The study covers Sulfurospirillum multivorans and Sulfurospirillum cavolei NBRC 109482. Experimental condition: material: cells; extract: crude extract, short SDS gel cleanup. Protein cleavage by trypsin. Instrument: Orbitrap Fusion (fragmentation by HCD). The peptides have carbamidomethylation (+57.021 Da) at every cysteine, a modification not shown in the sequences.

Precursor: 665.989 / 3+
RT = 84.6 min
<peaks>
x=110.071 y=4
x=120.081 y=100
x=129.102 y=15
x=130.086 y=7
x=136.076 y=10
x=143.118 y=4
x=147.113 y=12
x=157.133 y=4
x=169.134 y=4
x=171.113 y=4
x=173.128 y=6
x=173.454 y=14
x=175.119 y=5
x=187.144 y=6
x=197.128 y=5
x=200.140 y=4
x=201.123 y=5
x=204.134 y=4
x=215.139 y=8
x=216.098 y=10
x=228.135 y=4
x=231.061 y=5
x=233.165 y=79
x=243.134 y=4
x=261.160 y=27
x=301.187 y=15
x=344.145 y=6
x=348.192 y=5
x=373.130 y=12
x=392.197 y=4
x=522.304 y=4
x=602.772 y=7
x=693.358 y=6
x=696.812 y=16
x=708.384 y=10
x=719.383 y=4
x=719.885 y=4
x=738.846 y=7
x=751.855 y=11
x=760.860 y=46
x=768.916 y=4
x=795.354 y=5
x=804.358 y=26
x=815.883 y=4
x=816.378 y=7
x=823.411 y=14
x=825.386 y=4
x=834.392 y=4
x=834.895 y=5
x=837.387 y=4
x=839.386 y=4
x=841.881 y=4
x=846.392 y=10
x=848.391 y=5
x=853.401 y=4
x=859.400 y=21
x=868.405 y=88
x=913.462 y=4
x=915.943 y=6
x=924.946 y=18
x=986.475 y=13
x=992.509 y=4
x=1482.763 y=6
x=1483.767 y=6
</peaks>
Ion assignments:
120.08 → Imm-F
129.10 → y1-H2O
130.09 → y1-NH3
143.12 → internal VA-CO
147.11 → y1
171.11 → internal VA
173.13 → internal LS-CO
201.12 → internal LS
204.13 → y2
216.10 → internal SQ
233.17 → a2
261.16 → b2
301.19 → y3
348.19 → b3
392.20 → internal PFF
693.36 → y7
751.86 → y14-H2O 2+
760.86 → y14 2+
815.88 → y15-H2O 2+
816.38 → y15-NH3 2+
859.40 → y16-H2O 2+
868.41 → y16 2+
915.94 → y17-H2O 2+
924.95 → y17 2+
Suggested sequence: FLSQPFFVAEVFTGSPGK and a calcium ion in place of two protons (+37.947 Da), position not fixed by the fragments
Assignment confidence: 40%
Precursor neutral mass: 1994.945 Da